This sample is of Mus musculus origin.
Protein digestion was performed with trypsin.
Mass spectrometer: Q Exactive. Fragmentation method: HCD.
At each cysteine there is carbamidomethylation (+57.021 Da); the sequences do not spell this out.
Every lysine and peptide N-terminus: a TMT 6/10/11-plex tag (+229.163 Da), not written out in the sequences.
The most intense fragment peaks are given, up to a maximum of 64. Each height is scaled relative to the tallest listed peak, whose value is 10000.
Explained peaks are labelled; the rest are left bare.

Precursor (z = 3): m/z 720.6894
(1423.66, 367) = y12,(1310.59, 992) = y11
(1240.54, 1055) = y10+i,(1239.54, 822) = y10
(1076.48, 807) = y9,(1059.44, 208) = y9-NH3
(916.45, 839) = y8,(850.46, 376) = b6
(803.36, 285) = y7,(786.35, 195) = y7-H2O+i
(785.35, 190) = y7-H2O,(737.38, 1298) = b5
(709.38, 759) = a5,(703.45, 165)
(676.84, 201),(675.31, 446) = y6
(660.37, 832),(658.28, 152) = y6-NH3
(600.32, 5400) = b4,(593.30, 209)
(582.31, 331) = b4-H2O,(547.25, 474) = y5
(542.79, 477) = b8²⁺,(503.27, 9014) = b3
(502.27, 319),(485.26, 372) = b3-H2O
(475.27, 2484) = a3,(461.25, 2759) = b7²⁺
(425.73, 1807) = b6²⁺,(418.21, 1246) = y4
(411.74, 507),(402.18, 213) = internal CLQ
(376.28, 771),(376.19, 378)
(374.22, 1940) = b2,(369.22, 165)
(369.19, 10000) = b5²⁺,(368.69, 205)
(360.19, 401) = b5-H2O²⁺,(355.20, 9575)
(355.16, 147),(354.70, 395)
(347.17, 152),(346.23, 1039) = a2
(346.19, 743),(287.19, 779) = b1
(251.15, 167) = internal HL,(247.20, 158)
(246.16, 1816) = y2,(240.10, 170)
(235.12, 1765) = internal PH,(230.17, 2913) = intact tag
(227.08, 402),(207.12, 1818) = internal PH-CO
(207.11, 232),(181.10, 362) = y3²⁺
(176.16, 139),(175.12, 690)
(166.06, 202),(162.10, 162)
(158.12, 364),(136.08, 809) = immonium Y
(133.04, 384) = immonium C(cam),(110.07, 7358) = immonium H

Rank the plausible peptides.
1. GSEPHLAYCLQQEGDRA, fairly high, 90%